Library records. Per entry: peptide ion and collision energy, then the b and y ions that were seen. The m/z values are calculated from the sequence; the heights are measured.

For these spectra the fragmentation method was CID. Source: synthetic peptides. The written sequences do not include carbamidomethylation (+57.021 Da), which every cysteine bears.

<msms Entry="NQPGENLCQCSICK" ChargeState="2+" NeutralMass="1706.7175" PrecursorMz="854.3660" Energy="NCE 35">
<mass_to_charge>243.109 307.143 340.162 420.228 478.193 507.260 526.226 591.757 640.269 656.278 667.290 684.789 733.315 753.353 795.349 797.345 913.383 955.379 1041.442 1068.464 1182.506 1201.472 1288.505 1311.549 1368.570 1401.589 1465.623 1561.619 1593.682</mass_to_charge>
<int>1 1 1 1 1 2 1 1 1 1 2 1 100 1 2 2 1 4 1 2 4 1 1 1 1 1 18 1 1</int>
<ion>"b2" "y2" "b3" "y3" "y7 2+" "y4" "b5" "y9 2+" "b6" "y10 2+" "y5" "y11 2+" "y12 2+" "b7" "y6" "y13 2+" "b8" "y7" "b9" "y8" "y9" "b10" "b11" "y10" "y11" "b12" "y12" "b13" "y13"</ion>
</msms>

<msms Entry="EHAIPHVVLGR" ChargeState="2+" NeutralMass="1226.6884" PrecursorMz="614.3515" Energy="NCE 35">
<mass_to_charge>175.119 232.140 267.109 272.184 274.645 338.146 340.714 343.174 345.224 389.240 392.709 442.243 444.293 445.782 451.230 481.301 498.785 527.296 543.361 548.283 549.830 680.420 685.342 777.473 784.410 883.478 890.557 961.594 996.562 1053.584 1098.653</mass_to_charge>
<int>1 1 7 1 1 21 1 1 2 2 1 1 4 1 17 1 1 1 2 1 10 1 1 100 2 1 10 14 1 1 1</int>
<ion>"y1" "y2" "b2" "y5 2+" "b5 2+" "b3" "y6 2+" "b6 2+" "y3" "y7 2+" "b7 2+" "b8 2+" "y4" "y8 2+" "b4" "y9 2+" "b9 2+" "b10 2+" "y5" "b5" "y10 2+" "y6" "b6" "y7" "b7" "b8" "y8" "y9" "b9" "b10" "y10"</ion>
</msms>

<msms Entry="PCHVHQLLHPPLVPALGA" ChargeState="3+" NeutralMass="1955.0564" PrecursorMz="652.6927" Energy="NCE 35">
<mass_to_charge>260.160 331.198 395.150 428.250 436.713 494.218 527.319 542.829 561.785 599.371 610.311 631.277 715.380 737.456 759.336 764.914 813.440 834.508 848.959 849.994 905.501 934.012 985.504 1122.562 1528.821</mass_to_charge>
<int>3 1 1 23 1 1 1 2 1 1 1 1 4 2 1 59 1 1 87 6 100 8 1 1 1</int>
<ion>"y3" "y4" "b3" "y5" "b7 2+" "b4" "y6" "y11 2+" "b9 2+" "y12 2+" "b10 2+" "b5" "b12 2+" "y8" "b6" "b13 2+" "b14 2+" "y9" "b15 2+" "y16 2+" "b16 2+" "b17 2+" "b8" "b9" "b13"</ion>
</msms>

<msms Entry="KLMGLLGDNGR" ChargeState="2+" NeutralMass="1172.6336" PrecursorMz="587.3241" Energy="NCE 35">
<mass_to_charge>175.119 232.140 242.186 272.170 316.162 346.183 357.223 373.227 401.214 414.736 430.248 461.210 466.735 471.758 500.268 518.232 523.277 543.332 631.316 656.416 713.438 744.400 801.421 828.465 932.462 942.508 999.529 1045.546</mass_to_charge>
<int>2 2 7 1 1 54 1 8 1 1 4 7 4 1 3 72 6 29 65 34 5 16 67 47 100 1 2 54</int>
<ion>"y1" "y2" "b2" "b5 2+" "y6 2+" "y3" "b7 2+" "b3" "y8 2+" "b8 2+" "b4" "y4" "y9 2+" "b9 2+" "b10 2+" "y5" "y10 2+" "b5" "y6" "b6" "b7" "y7" "y8" "b8" "y9" "b9" "b10" "y10"</ion>
</msms>

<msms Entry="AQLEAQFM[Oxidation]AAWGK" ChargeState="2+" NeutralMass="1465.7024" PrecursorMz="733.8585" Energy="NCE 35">
<mass_to_charge>313.187 340.165 390.214 442.230 461.251 513.247 513.267 532.288 634.311 641.325 679.323 698.340 788.394 826.392 935.429 954.450 1006.466 1025.487 1077.503 1154.530 1263.583 1267.614 1320.604</mass_to_charge>
<int>12 3 48 21 22 17 17 26 60 100 31 17 12 44 23 39 21 77 51 42 55 40 13</int>
<ion>"b3" "y6 2+" "y3" "b4" "y4" "y9 2+" "b5" "y5" "y11 2+" "b6" "y6" "y12 2+" "b7" "y7" "b8" "y8" "b9" "y9" "b10" "y10" "b11" "y11" "b12"</ion>
</msms>

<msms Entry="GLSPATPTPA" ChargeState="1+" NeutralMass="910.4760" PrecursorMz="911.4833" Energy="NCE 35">
<mass_to_charge>385.208 486.256 527.282 624.335 654.346 725.383 741.378 822.436 854.462</mass_to_charge>
<int>36 18 31 4 100 51 35 16 2</int>
<ion>"y4" "y5" "b6" "b7" "y7" "b8" "y8" "b9" "y9"</ion>
</msms>

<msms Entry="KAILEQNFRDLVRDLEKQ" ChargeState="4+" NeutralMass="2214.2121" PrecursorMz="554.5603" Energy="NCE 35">
<mass_to_charge>157.115 200.139 259.153 275.171 278.179 296.503 313.223 316.666 334.198 342.208 367.545 372.540 394.717 399.229 404.214 424.574 426.307 443.582 444.251 472.764 473.597 476.605 500.793 511.611 517.298 528.639 554.297 558.306 566.981 604.676 608.328 632.325 664.870 683.409 709.891 714.404 766.913 788.426 792.454 797.452 830.942 849.968 887.495 895.463 944.520 952.005 971.031 1000.579 1008.547 1035.079 1115.605 1215.648 1271.707 1660.877</mass_to_charge>
<int>1 2 1 5 2 7 3 1 1 1 1 1 1 1 2 5 6 1 1 2 3 1 29 5 8 3 1 1 5 6 24 5 2 2 2 3 5 2 1 1 7 4 4 14 5 29 100 1 1 1 1 1 1 1</int>
<ion>"b3 2+" "b2" "y4 2+" "y2" "b5 2+" "y7 3+" "b3" "y5 2+" "y8 3+" "b6 2+" "b9 3+" "y9 3+" "y6 2+" "b7 2+" "y3" "y10 3+" "b4" "b11 3+" "y7 2+" "b8 2+" "y11 3+" "b12 3+" "y8 2+" "y12 3+" "y4" "b13 3+" "y13 3+" "y9 2+" "b14 3+" "b15 3+" "b10 2+" "y5" "b11 2+" "b6" "y11 2+" "b12 2+" "y12 2+" "y6" "b13 2+" "b7" "y13 2+" "b14 2+" "y7" "y14 2+" "b8" "y15 2+" "b16 2+" "y8" "y16 2+" "b17 2+" "y9" "b10" "y10" "y13"</ion>
</msms>

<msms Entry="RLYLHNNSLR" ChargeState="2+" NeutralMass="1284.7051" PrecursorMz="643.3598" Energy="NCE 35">
<mass_to_charge>270.192 288.203 342.203 370.694 375.235 399.224 427.236 433.256 456.246 489.278 499.762 508.767 546.340 556.304 565.309 603.321 683.399 740.380 797.442 853.464 911.485 998.517 1016.527 1111.601 1129.611</mass_to_charge>
<int>5 8 5 12 16 10 5 16 31 14 56 7 33 23 72 35 41 53 25 28 18 17 61 100 85</int>
<ion>"b2" "y2" "b5 2+" "y6 2+" "y3" "b6 2+" "y7 2+" "b3" "b7 2+" "y4" "b8 2+" "y8 2+" "b4" "b9 2+" "y9 2+" "y5" "b5" "y6" "b6" "y7" "b7" "b8" "y8" "b9" "y9"</ion>
</msms>

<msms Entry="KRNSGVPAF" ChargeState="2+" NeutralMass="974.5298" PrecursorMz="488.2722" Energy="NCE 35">
<mass_to_charge>166.086 237.123 243.643 285.203 321.688 334.176 370.214 399.246 405.733 424.225 433.245 543.300 577.298 642.368 691.341 739.421 810.458 847.442</mass_to_charge>
<int>2 3 1 1 1 64 8 1 52 1 1 1 1 100 1 1 3 2</int>
<ion>"y1" "y2" "b4 2+" "b2" "b6 2+" "y3" "b7 2+" "b3" "b8 2+" "y8 2+" "y4" "b5" "y6" "b6" "y7" "b7" "b8" "y8"</ion>
</msms>

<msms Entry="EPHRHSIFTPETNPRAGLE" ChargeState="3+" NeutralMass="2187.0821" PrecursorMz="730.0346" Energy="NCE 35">
<mass_to_charge>227.103 261.145 273.156 318.166 321.682 329.164 364.162 372.680 389.203 429.222 429.227 493.749 502.757 520.263 542.275 545.304 553.281 592.799 601.807 642.357 657.322 666.328 666.333 716.852 744.354 756.400 773.873 822.400 834.921 857.438 857.448 900.450 912.971 964.480 981.501 986.490 1004.506 1021.022 1083.543 1105.554 1184.591 1202.607 1331.649 1331.659 1432.697 1444.743 1531.775 1546.740</mass_to_charge>
<int>1 1 1 1 1 2 20 1 3 2 2 31 9 1 2 41 16 15 2 33 26 5 5 1 1 16 11 1 5 25 25 3 10 1 7 18 4 6 100 5 20 1 15 15 1 2 1 1</int>
<ion>"b2" "y2" "y5 2+" "y3" "y6 2+" "b5 2+" "b3" "b6 2+" "y4" "b7 2+" "y8 2+" "y9 2+" "b8 2+" "b4" "y10 2+" "y5" "b9 2+" "y11 2+" "b10 2+" "y6" "b5" "b11 2+" "y12 2+" "b12 2+" "b6" "y7" "b13 2+" "b14 2+" "y15 2+" "b7" "y8" "b15 2+" "y16 2+" "b17 2+" "y17 2+" "y9" "b8" "b18 2+" "y10" "b9" "y11" "b10" "b11" "y12" "b12" "y13" "y14" "b13"</ion>
</msms>

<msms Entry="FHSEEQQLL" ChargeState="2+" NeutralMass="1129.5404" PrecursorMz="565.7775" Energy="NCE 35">
<mass_to_charge>245.186 285.135 372.167 373.245 379.659 443.688 500.230 630.252 630.346 758.310 759.388 846.420 886.369 983.479 999.453</mass_to_charge>
<int>6 1 1 3 1 10 100 4 4 6 2 1 19 1 6</int>
<ion>"y2" "b2" "b3" "y3" "b6 2+" "b7 2+" "b8 2+" "b5" "y5" "b6" "y6" "y7" "b7" "y8" "b8"</ion>
</msms>